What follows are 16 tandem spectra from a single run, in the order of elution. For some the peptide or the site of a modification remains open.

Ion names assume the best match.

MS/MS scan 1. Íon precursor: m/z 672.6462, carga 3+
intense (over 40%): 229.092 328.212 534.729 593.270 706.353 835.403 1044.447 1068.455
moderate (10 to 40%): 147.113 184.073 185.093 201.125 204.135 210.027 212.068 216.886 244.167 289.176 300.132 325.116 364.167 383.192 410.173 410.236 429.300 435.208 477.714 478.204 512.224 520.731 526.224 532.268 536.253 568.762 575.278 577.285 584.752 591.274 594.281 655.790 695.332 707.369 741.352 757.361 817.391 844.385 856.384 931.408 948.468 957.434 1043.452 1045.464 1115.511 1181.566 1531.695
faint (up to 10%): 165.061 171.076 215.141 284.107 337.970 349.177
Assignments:
147.113	y1 +K
204.135	y2 +G
364.167	y3 +C[+57.0215]
435.208	y4 +A
536.253	y5 +T
593.270	y6 +G
706.353	y7 +L
835.403	y8 +E
948.468	y9 +I
532.268	b5
695.332	b6 +Y
477.714	b9^2 +SGN[+0.9840]
1068.455	b10 +N
534.729	b10^2
591.274	b11^2 +I
655.790	b12^2 +E
817.391	y8-H2O
526.224	b10-NH3^2
Best hit: TGVHHYSGN[+0.9840]NIELGTAC[+57.0215]GK [70%]; or TGVHHYSGNN[+0.9840]IELGTAC[+57.0215]GK [25%]
The peaks do not settle the modification site.

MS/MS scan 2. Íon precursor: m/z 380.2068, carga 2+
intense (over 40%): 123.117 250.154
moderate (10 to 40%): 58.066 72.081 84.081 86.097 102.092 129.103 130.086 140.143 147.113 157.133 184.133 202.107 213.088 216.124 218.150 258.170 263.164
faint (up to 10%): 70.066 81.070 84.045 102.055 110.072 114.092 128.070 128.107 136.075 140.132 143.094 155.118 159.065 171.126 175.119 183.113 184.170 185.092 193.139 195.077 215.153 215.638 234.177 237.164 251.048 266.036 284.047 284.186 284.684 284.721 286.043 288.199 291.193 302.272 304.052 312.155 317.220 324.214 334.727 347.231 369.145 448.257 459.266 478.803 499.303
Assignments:
147.113	y1 +K
218.150	y2 +A
317.220	y3 +V
448.257	y4 +M
213.088	b2 +[+26.0157]-EG
312.155	b3 +V
129.103	y1-H2O
130.086	y1-NH3
216.124	y4-NH3^2
195.077	b2-H2O
128.070	a1
185.092	a2
72.081	imm V
84.045	imm E-H2O
84.081	imm K-NH3
102.055	imm E
Best hit: [+26.0157]-EGVMVAK [85%]
Modifications: an acetaldehyde adduct on the N-terminus

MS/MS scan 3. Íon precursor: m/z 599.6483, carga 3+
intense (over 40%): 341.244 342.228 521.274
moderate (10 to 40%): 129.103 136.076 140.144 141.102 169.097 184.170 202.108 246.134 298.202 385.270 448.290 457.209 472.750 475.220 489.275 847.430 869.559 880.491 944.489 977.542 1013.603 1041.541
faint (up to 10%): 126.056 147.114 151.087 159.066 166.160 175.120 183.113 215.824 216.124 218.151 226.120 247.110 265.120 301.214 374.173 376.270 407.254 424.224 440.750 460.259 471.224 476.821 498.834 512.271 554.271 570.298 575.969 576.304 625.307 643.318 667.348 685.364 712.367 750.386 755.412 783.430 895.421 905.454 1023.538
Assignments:
147.114	y1 +K
218.151	y2 +A
750.386	y6
847.430	y7 +P
424.224	y7^2
944.489	y8 +P
472.750	y8^2
1041.541	y9 +P
521.274	y9^2
575.969	y15^3
169.097	b2 +AP
643.318	b6
129.103	y1-H2O
880.491	y8-CH4SO
440.750	y8-CH4SO^2
977.542	y9-CH4SO
1023.538	y9-H2O
489.275	y9-CH4SO^2
512.271	y9-H2O^2
151.087	b2-H2O
625.307	b6-H2O
141.102	a2
374.173	internal-Q[-17.0265]VY
471.224	internal-PQ[-17.0265]VY
475.220	internal-Q[-17.0265]VYT
685.364	internal-PQ[-17.0265]VYTI
136.076	imm Y
576.304	y15^3 iso1
Best hit: APQ[-17.0265]VYTIPPPKEQM[+15.9949]AK [70%]

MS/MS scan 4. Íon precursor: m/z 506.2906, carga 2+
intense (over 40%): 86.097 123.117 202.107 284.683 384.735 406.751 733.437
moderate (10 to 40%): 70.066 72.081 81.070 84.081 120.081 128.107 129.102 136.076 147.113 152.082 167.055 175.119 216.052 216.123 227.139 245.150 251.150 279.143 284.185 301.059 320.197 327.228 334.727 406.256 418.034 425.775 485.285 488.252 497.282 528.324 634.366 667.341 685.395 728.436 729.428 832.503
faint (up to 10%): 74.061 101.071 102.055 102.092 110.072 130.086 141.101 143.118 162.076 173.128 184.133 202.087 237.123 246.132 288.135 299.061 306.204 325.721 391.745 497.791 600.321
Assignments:
175.119	y1 +R
634.366	y5
733.437	y6 +V
832.503	y7 +V
279.143	b2 +[+42.0106]-HV
152.082	a1
251.150	a2
497.282	precursor-H2O^2
72.081	imm V
86.097	imm L/I
101.071	imm Q
110.072	imm H
120.081	imm F
Best hit: [+42.0106]-HVVFIAQR [35%]

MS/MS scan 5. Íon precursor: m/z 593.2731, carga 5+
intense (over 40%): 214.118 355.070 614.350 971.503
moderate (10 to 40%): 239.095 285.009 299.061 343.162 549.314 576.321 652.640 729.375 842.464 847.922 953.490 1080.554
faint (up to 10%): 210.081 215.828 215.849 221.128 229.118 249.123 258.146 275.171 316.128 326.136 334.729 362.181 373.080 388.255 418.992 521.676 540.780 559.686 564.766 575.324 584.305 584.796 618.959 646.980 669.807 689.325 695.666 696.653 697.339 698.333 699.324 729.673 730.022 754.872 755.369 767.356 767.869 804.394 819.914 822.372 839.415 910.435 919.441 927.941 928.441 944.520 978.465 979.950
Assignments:
822.372	y6
698.333	y11^2
754.872	y12^2 +L
804.394	y13^2 +V
847.922	y14^2 +S
927.941	y15^2 +C[+57.0215]
618.959	y15^3
978.465	y16^2 +T
652.640	y16^3
258.146	y2-H2O
689.325	y11-H2O^2
839.415	y14-NH3^2
919.441	y15-NH3^2
755.369	y12^2 iso1
928.441	y15^2 iso1
Best hit: SNWEAGNTFTC[+57.0215]SVLHEGLHNHH[+57.0215]TEK [15%]; or SNWEAGNTFTC[+57.0215]SVLHEGLHNH[+57.0215]HTEK [15%]
The peaks do not settle the modification site.

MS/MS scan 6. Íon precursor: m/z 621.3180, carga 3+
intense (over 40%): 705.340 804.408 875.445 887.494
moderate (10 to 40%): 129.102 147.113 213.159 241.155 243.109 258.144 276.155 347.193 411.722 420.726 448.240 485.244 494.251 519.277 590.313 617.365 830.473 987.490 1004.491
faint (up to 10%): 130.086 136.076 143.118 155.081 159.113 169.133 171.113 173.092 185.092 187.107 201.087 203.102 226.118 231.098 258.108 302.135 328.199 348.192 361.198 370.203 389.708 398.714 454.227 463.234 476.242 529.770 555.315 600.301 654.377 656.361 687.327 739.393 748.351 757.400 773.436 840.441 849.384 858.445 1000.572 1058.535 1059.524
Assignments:
147.113	y1 +K
276.155	y2 +E
347.193	y3 +A
448.240	y4 +T
519.277	y5 +A
590.313	y6 +A
705.340	y7 +D
804.408	y8 +V
875.445	y9 +A
1004.491	y10 +E
241.155	b2 +[+26.0157]-TL
555.315	b5 +KGE
656.361	b6 +T
757.400	b7 +T
987.490	b9 +TE
494.251	b9^2
1058.535	b10 +A
529.770	b10^2
129.102	y1-H2O
130.086	y1-NH3
258.144	y2-H2O
687.327	y7-H2O
739.393	b7-H2O
370.203	b7-H2O^2
840.441	b8-H2O
420.726	b8-H2O^2
485.244	b9-H2O^2
213.159	a2
143.118	internal-AV-CO
155.081	internal-AT-H2O
171.113	internal-AV
173.092	internal-AT
185.092	internal-TT-H2O
201.087	internal-EA
203.102	internal-TT
231.098	internal-ET
258.108	internal-DAA
302.135	internal-TEA
Best hit: [+26.0157]-TLKGETTTEAVDAATAEK [65%]

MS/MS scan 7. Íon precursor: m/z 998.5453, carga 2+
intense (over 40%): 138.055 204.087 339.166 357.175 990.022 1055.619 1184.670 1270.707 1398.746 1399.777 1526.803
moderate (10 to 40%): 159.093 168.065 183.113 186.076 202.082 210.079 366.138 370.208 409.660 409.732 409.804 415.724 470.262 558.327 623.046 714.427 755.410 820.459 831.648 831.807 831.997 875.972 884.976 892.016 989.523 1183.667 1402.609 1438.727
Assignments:
558.327	y6
714.427	y7 +R
1055.619	y10 +ELV
1183.667	y12 +GA
1270.707	y13 +S
1398.746	y14 +Q
1526.803	y15 +Q
820.459	y16^2 +L
357.175	b3 +Q[+0.9840]VQ
470.262	b4 +L
875.972	b17^2
755.410	y15-NH3^2
339.166	b3-H2O
989.523	precursor-H2O^2
990.022	precursor-NH3^2
370.208	internal-QLQ
1184.670	y12 iso1
Best hit: Q[+0.9840]VQLQQSGAELVRPGASVK [50%]; or QVQ[+0.9840]LQQSGAELVRPGASVK [45%]
The peaks do not settle the modification site.

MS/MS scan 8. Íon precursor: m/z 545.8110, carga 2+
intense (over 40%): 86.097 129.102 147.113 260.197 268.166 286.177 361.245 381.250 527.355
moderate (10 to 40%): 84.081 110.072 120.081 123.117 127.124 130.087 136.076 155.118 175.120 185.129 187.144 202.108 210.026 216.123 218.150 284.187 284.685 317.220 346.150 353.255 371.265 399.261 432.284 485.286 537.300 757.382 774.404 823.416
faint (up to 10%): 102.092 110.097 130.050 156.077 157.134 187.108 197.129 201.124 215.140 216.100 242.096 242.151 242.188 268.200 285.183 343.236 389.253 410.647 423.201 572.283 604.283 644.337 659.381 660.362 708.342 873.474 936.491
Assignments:
147.113	y1 +K
218.150	y2 +A
317.220	y3 +V
660.362	y6 +DID
823.416	y7 +Y
936.491	y8 +L
155.118	b1 +[+26.0157]-K
268.200	b2 +L
659.381	b5 +YDI
774.404	b6 +D
873.474	b7 +V
129.102	y1-H2O
130.087	y1-NH3
201.124	y2-NH3
757.382	b6-NH3
127.124	a1
537.300	precursor-NH3^2
84.081	imm K-NH3
86.097	imm L/I
136.076	imm Y
Best hit: [+26.0157]-KLYDIDVAK [85%]
Modifications: an acetaldehyde adduct on the N-terminus

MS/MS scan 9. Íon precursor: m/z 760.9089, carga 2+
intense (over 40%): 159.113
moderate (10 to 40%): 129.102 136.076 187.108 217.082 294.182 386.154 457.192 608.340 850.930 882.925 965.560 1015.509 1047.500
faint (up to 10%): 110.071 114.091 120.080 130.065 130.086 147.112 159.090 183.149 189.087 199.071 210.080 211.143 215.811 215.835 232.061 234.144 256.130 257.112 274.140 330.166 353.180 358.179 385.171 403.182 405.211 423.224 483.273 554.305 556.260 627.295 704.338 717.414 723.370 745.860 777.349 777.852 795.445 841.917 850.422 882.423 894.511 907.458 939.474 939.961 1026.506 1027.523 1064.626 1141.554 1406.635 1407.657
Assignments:
147.112	y1 +K
554.305	y5
795.445	y7 +LQ
894.511	y8 +V
965.560	y9 +A
1064.626	y10 +V
257.112	b2 +[+42.0106]-VD
386.154	b3 +E
457.192	b4 +A
556.260	b5 +V
627.295	b6 +A
129.102	y1-H2O
130.086	y1-NH3
114.091	a1
110.071	imm H
Best hit: [+42.0106]-VDEAVAVLQAHQAK [90%]
Modifications: acetylation on the N-terminus

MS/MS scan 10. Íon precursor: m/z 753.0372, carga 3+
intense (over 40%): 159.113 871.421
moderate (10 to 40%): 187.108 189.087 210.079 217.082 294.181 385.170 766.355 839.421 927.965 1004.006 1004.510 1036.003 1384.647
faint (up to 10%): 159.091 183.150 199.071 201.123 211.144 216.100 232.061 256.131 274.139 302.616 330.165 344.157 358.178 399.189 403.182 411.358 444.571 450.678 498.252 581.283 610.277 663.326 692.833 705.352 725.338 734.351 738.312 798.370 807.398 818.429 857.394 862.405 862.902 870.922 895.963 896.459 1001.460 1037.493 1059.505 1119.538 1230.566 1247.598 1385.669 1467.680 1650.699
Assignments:
294.181	y2 +FK
705.352	y6
818.429	y7 +L
1004.510	y8 +W
1119.538	y9 +D
1247.598	y10 +Q
1384.647	y11 +H
692.833	y11^2
766.355	y12^2 +M[+15.9949]
871.421	y14^2 +PI
927.965	y15^2 +L
1036.003	y17^2 +SE
187.108	b2 +SV
274.139	b3 +S
403.182	b4 +E
1230.566	y10-NH3
734.351	y12-CH4SO^2
839.421	y14-CH4SO^2
862.405	y14-H2O^2
862.902	y14-NH3^2
895.963	y15-CH4SO^2
1004.006	y17-CH4SO^2
256.131	b3-H2O
385.170	b4-H2O
498.252	b5-H2O
159.113	a2
183.150	internal-LP-CO
189.087	internal-SE-CO
199.071	internal-SE-H2O
211.144	internal-LP
217.082	internal-SE
330.165	internal-SEL
358.178	internal-PIM[+15.9949]
159.091	imm W
896.459	y15-CH4SO^2 iso1
Best hit: SVSELPIM[+15.9949]HQDWLN[-17.0265]GKEFK [70%]

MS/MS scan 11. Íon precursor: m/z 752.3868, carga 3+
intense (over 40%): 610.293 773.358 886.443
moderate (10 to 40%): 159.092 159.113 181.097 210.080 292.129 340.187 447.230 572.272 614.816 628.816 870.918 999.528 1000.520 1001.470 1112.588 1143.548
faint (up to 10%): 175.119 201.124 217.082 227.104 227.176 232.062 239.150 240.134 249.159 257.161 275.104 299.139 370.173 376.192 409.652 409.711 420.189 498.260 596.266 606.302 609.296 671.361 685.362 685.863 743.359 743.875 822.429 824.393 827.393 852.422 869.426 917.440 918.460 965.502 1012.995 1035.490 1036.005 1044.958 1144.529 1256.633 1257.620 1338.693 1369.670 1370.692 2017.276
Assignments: no ion series assigned
Best hit: unassigned

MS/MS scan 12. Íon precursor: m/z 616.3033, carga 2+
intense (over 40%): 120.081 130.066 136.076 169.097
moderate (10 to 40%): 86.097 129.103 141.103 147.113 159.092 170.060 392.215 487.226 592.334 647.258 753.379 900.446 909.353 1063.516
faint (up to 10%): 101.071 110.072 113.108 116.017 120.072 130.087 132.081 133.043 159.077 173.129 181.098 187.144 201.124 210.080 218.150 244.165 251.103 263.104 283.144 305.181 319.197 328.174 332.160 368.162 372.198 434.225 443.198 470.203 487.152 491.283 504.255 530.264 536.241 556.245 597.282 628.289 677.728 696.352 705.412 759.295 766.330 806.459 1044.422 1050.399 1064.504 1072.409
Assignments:
147.113	y1 +K
218.150	y2 +A
319.197	y3 +T
434.225	y4 +D
597.282	y5 +Y
696.352	y6 +V
753.379	y7 +G
900.446	y8 +F
1063.516	y9 +Y
169.097	b2 +[+26.0157]-AA
332.160	b3 +Y
129.103	y1-H2O
130.087	y1-NH3
201.124	y2-NH3
141.103	a2
368.162	internal-YFG
120.081	imm F
136.076	imm Y
Best hit: [+26.0157]-AAYFGVYDTAK [85%]
Modifications: an acetaldehyde adduct on the N-terminus

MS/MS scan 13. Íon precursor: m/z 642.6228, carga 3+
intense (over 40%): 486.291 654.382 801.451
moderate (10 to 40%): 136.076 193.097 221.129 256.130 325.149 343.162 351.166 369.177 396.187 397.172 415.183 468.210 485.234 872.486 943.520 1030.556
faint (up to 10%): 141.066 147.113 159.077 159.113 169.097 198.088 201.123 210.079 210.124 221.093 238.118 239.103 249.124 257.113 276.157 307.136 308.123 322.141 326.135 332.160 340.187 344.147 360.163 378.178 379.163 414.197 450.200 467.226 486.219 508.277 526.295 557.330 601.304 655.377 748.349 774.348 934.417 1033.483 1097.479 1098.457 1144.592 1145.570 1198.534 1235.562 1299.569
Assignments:
147.113	y1 +K
601.304	y4 +HW[+31.9898]V
748.349	y5 +M[+15.9949]
934.417	y6 +W
1097.479	y7 +Y
1198.534	y8 +T
1299.569	y9 +T
774.348	y11^2 +TF
159.077	b2 +AS
379.163	b4 +GY
1033.483	y7-CH4SO
141.066	b2-H2O
198.088	b3-H2O
351.166	a4
136.076	imm Y
Best hit: ASGYTFTTYWM[+15.9949]HW[+31.9898]VK [35%]

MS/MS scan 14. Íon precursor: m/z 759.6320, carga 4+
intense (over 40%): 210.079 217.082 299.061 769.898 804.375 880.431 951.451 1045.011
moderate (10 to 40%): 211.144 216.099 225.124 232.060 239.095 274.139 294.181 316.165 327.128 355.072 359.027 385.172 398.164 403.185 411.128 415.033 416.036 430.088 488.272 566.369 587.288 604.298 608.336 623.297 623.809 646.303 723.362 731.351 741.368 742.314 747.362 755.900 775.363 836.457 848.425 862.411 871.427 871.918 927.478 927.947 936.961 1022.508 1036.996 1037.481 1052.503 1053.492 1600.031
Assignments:
646.303	y5
747.362	y6 +T
804.375	y7 +G
951.451	y8 +F
1052.503	y9 +T
769.898	b14^2
927.478	b17^2 +PFA
294.181	internal-PPV
316.165	internal-PFA
Best hit: KDLQGM[+15.9949]EGEKLPPVPFAQTFGTNLEDR isolated at M+2 [85%]
Modifications: oxidation on M6

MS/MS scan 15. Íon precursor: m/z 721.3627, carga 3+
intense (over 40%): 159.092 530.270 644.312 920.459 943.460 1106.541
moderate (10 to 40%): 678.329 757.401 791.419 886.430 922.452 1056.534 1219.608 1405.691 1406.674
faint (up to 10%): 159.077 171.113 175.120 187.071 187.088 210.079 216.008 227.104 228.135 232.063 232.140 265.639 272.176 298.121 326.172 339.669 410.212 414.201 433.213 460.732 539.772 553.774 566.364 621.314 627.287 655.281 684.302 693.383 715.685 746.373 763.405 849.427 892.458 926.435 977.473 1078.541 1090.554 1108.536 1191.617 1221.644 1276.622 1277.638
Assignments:
175.120	y1 +R
232.140	y2 +G
849.427	y15^2
926.435	y17^2 +PG
892.458	b8
1078.541	b9 +W
539.772	b9^2
1191.617	b10 +I
655.281	y6-NH3
627.287	y11-NH3^2
715.685	precursor-NH3^3
159.092	imm W
Best hit: [+26.0157]-QRPGQGLEWIGEINPNDGR [25%]

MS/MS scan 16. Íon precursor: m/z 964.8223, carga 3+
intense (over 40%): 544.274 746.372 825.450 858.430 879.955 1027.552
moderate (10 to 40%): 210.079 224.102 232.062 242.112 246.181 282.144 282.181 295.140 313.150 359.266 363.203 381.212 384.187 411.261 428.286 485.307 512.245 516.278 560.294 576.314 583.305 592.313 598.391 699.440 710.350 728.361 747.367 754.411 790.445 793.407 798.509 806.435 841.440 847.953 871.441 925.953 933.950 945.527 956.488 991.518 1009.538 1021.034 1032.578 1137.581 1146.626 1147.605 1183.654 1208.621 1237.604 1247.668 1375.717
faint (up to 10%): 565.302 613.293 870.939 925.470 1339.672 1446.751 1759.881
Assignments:
246.181	y2 +VK
359.266	y3 +L
576.314	y5 +GC[+57.0215]
790.445	y7 +TL
583.305	b6
746.372	b7 +Y
1027.552	b10 +PLA
1339.672	b14
282.144	b3-H2O
565.302	b6-H2O
728.361	b7-H2O
1009.538	b10-H2O
Best hit: TTPPSVYPLAPGSAAQTNSM[+31.9898]VTLGC[+57.0215]LVK [40%]

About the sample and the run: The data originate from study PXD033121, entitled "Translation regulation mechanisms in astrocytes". Sample from Mus musculus. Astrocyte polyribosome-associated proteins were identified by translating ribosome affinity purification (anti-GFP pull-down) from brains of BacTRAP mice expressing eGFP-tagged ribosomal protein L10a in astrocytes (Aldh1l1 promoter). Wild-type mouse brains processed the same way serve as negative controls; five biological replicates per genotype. Digestion enzyme: trypsin. For these measurements the instrument was Q Exactive HF and fragmentation was done by HCD.